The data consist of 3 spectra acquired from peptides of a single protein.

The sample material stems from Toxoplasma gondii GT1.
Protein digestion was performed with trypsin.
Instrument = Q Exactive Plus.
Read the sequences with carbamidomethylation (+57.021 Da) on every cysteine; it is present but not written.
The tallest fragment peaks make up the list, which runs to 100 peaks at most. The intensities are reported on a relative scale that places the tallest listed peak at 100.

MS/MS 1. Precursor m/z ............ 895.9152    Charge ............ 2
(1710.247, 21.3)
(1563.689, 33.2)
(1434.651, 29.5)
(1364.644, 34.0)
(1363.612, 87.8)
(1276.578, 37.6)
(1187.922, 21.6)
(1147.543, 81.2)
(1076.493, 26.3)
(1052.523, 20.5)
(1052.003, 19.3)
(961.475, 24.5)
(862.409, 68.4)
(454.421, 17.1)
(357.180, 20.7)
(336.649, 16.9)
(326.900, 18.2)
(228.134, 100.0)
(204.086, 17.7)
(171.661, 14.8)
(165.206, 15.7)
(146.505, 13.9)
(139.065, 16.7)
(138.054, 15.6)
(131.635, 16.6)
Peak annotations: 862.409 [y8] | 961.475 [y9 +V] | 1076.493 [y10 +D] | 1147.543 [y11 +A] | 1276.578 [y12 +E] | 1363.612 [y13 +S] | 1434.651 [y14 +A] | 1563.689 [y15 +E] | 228.134 [b2 +VQ] | 357.180 [b3 +E]
Sequence: VQEASEADVDMAVEAAR
Certainty: 0.99
Alternative assignments: none found

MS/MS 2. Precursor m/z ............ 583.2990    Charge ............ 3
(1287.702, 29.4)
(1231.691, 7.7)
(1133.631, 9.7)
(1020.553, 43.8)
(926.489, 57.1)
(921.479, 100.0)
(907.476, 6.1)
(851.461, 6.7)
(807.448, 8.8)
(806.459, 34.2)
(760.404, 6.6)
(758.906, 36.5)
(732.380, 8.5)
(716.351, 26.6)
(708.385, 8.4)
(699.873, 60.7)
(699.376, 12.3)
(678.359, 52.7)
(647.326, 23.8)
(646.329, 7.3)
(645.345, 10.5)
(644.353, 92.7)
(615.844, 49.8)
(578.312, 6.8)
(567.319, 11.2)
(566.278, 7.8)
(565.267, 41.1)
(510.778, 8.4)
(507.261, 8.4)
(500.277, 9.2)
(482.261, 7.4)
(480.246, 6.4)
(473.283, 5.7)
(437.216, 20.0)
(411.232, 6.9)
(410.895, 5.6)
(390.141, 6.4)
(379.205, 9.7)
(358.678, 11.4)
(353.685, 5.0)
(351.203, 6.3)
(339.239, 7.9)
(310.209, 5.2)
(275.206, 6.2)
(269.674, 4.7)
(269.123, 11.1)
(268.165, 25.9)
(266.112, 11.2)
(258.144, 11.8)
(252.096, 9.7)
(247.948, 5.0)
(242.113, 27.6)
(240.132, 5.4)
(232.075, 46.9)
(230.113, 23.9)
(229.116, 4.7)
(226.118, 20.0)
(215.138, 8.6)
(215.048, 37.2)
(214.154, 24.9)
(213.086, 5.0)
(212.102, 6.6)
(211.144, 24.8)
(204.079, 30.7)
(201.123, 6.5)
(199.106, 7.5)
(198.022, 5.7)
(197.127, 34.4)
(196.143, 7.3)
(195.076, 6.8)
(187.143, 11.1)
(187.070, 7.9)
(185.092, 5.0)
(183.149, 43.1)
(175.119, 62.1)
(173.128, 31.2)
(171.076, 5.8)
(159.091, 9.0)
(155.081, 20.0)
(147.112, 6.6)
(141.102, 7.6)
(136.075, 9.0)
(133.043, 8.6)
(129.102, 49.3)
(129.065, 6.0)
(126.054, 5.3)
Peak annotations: 175.119 [y1 +R] | 437.216 [y3 +FD] | 565.267 [y4 +Q] | 678.359 [y5 +I] | 806.459 [y6 +K] | 921.479 [y7 +D] | 1020.553 [y8 +V] | 510.778 [y8++] | 1133.631 [y9 +L] | 567.319 [y9++] | 615.844 [y10++ +P] | 1287.702 [y11 +G] | 644.353 [y11++] | 708.385 [y12++ +Q] | 758.906 [y13++ +T] | 232.075 [b2 +AC] | 699.376 [y12-H2O++] | 699.873 [y12-NH3++] | 647.326 [b12-H2O++] | 204.079 [a2] | 155.081 [int GP] | 183.149 [int PL-CO] | 211.144 [int PL] | 212.102 [int TQ-H2O] | 230.113 [int TQ] | 268.165 [int GPL] | 310.209 [int PLV] | 390.141 [int CTQ] | 133.043 [imm. C(cam)]
Sequence: ACTQGPLVDKIQFDR
Certainty: 0.99
Alternative assignments: none found

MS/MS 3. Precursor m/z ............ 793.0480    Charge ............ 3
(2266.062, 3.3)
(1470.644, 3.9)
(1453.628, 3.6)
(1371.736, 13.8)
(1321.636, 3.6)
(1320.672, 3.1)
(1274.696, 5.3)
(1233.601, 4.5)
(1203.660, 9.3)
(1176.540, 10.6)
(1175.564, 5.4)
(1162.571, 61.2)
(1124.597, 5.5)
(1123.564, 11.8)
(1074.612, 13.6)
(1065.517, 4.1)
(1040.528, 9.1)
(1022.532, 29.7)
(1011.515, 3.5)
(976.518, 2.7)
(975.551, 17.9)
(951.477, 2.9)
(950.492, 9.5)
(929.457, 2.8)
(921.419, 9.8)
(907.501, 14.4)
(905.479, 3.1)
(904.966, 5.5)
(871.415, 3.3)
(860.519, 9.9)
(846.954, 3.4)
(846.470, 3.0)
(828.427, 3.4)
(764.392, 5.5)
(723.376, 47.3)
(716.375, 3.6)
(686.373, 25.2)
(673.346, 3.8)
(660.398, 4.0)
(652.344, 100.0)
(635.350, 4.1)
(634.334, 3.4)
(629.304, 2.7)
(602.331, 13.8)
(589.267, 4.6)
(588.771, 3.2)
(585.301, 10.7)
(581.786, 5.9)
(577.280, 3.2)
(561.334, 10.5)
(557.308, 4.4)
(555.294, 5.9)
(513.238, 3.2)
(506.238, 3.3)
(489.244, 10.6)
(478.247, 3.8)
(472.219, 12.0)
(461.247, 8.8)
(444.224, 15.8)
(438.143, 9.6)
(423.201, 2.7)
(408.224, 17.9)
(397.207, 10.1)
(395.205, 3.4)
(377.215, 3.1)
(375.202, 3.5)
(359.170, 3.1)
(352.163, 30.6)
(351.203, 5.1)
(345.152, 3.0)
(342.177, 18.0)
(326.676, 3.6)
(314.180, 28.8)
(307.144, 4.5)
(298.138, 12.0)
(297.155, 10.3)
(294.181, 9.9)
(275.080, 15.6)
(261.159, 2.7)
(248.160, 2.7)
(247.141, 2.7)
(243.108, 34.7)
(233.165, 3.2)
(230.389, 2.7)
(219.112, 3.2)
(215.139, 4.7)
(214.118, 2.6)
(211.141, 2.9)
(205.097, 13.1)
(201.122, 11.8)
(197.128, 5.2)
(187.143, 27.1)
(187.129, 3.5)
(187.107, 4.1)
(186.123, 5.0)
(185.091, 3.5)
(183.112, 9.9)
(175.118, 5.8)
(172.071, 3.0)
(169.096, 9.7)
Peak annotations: 294.181 [y2 +FK] | 351.203 [y3 +G] | 408.224 [y4 +G] | 555.294 [y5 +F] | 652.344 [y6 +P] | 326.676 [y6++] | 723.376 [y7 +A] | 907.501 [y9 +IA] | 1022.532 [y10 +D] | 1123.564 [y11 +T] | 243.108 [b3 +AGN] | 342.177 [b4 +V] | 489.244 [b5 +F] | 602.331 [b6 +I] | 716.375 [b7 +N] | 1470.644 [b13] | 1320.672 [y13-H2O] | 1321.636 [y13-NH3] | 472.219 [b5-NH3] | 585.301 [b6-NH3] | 314.180 [a4] | 461.247 [a5] | 359.170 [int PFGG] | 375.202 [int FIN] | 438.143 [int NCY] | 506.238 [int PFGGF]
Sequence: AGNVFINCYNTTDIAAPFGGFK
Certainty: 0.99
Alternative assignments: none found
Likely interfering peptide: TLPAEVDSLVALTTR, charge 2, m/z 793.44; its peaks: 175.118 [y1] | 215.139 [b2] | 377.215 [y3] | 561.334 [y5] | 860.519 [y8] | 975.551 [y9] | 1074.612 [y10] | 1203.660 [y11] | 1274.696 [y12]

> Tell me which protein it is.
Aldehyde dehydrogenase (TGGT1_222160, S7VZX7).

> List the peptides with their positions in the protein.
VQEASEADVDMAVEAAR (41-57), ACTQGPLVDKIQFDR (328-342), AGNVFINCYNTTDIAAPFGGFK (438-459).

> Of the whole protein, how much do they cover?
They cover 11% of the protein, 54 of its 497 residues.